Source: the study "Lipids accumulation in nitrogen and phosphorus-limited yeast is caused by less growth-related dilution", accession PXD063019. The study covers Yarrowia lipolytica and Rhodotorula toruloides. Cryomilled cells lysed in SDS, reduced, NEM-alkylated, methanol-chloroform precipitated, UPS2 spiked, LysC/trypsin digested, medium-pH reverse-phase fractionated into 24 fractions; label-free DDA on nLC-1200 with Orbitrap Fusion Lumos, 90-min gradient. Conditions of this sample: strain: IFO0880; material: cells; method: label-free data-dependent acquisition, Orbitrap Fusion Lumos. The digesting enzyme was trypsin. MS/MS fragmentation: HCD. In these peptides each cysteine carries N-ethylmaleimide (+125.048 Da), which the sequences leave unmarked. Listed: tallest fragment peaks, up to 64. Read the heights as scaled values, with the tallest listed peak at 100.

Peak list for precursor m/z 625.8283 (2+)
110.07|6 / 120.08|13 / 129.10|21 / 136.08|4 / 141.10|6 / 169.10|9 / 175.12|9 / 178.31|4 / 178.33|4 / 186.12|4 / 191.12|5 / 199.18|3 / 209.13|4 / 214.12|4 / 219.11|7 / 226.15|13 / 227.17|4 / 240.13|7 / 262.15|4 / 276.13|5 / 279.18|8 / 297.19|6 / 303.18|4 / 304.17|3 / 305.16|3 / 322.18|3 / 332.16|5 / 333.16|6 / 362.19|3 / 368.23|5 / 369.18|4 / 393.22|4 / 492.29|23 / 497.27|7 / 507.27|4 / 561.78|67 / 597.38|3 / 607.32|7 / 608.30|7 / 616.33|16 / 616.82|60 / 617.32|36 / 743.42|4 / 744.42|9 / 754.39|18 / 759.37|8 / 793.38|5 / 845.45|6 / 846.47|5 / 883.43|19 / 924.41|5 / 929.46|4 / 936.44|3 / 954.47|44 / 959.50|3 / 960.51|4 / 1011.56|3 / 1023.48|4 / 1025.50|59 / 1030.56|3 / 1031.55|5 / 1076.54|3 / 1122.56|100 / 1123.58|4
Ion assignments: y1 = 175.12, y2 = 322.18, y3 = 393.22, y4 = 492.29, y5 = 607.32, y6 = 754.39, y7 = 883.43, y8 = 954.47, y9 = 1025.50, y10 = 1122.56, y10^2+ = 561.78, b2 = 226.15, b3 = 297.19, b4 = 368.23, b5 = 497.27, b7 = 759.37, b9 = 929.46, b10 = 1076.54, y2-NH3 = 305.16, y8-H2O = 936.44, b2-NH3 = 209.13, b3-H2O = 279.18, b5-H2O^2+ = 240.13, precursor-H2O^2+ = 616.82, precursor-NH3^2+ = 617.32, internal-PA-CO = 141.10, internal-PA = 169.10, internal-AF-CO = 191.12, internal-AF = 219.11, internal-PAAE = 369.18, Imm-F = 120.08
Best match: KPAAEFDVAFR (prob. 99%)
PTMs: none
Theoretical neutral mass: 1249.6455 Da
Matched intensity: 76%
Precursor neutral mass: 1249.642 Da
Stretches of unproven order: none